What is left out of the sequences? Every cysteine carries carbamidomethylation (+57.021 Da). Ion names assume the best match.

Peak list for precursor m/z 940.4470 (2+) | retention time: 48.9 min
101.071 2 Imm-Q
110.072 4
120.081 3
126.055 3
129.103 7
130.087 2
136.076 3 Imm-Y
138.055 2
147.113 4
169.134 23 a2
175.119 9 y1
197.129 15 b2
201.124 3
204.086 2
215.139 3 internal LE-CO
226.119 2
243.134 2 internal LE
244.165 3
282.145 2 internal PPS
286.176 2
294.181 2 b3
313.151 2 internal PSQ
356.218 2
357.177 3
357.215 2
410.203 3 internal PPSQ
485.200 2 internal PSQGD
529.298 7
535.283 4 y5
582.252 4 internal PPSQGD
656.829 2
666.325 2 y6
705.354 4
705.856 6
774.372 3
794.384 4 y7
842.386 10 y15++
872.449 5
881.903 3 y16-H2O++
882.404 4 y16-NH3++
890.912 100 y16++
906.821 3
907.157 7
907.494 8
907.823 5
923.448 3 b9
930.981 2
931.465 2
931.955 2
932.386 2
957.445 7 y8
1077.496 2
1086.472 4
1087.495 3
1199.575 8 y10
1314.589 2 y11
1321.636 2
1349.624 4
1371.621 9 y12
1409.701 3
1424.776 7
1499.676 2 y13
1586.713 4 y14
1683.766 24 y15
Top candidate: VPPSQGDLEYQMSTTAR (confidence 99%)
Formula: C79H126N22O29S
Mass error: +0.7 ppm
Share of listed intensity explained: 67%
Backbone bonds with an ion: 12 of 16
Protein match: Junction plakoglobin (JUP, P14923)
Observed mass: 1878.879 Da
Residues whose order the peaks leave open: L8-E9, S13-A16

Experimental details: Species of origin: Homo sapiens. Recorded for this sample: material: bladder tissue; method: LC-MS/MS, Q Exactive HF. Method used for fragmentation: HCD.